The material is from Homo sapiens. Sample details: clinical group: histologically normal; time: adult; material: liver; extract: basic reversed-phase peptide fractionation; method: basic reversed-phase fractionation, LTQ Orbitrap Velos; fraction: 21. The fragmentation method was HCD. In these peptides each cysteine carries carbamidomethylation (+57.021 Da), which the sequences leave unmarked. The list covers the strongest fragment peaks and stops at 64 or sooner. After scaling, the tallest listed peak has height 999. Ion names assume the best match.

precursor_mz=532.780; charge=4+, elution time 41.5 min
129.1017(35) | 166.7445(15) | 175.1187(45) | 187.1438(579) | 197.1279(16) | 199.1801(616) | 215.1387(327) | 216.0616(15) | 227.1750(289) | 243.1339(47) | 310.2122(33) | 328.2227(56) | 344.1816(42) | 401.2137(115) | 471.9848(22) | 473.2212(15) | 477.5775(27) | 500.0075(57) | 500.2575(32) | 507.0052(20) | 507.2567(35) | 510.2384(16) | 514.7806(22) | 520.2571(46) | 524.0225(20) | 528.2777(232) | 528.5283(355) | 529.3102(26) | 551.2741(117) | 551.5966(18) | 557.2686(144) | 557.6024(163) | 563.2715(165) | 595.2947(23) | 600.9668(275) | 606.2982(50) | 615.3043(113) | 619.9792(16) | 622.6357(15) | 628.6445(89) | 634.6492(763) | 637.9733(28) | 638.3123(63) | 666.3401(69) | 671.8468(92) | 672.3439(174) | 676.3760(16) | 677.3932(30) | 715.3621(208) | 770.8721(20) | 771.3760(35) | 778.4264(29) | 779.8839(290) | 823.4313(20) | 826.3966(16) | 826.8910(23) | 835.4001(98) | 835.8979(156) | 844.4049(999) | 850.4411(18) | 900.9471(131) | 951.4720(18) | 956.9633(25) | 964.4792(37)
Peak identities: y1 = 175.1187, y3 = 401.2137, y4 = 529.3102, y5 = 676.3760, y7 = 850.4411, y8 = 964.4792, y9^2 = 551.2741, y10^2 = 615.3043, y11^2 = 671.8468, y12^2 = 715.3621, y13^2 = 779.8839, y13^3 = 520.2571, y14^2 = 844.4049, y14^3 = 563.2715, y15^2 = 900.9471, y15^3 = 600.9668, y16^2 = 951.4720, y16^3 = 634.6492, y17^3 = 672.3439, b2 = 227.1750, b3 = 328.2227, y10-H2O^2 = 606.2982, y13-H2O^2 = 770.8721, y13-NH3^2 = 771.3760, y14-H2O^2 = 835.4001, y14-NH3^2 = 835.8979, b3-H2O = 310.2122, a2 = 199.1801, p-H2O^4 = 528.2777, p-NH3^4 = 528.5283, LT-CO internal = 187.1438, LT-H2O internal = 197.1279, LT internal = 215.1387, IE internal = 243.1339, TIE internal = 344.1816, TIEE internal = 473.2212
First choice: ILTIEESIQHNSSFKPER (confidence 99%)
Mods: none
Calculated monoisotopic mass: 2127.0960 Da
Protein match: Aldehyde oxidase (AOX1, Q06278)
Taxon: Homo sapiens
Measured neutral mass: 2127.091 Da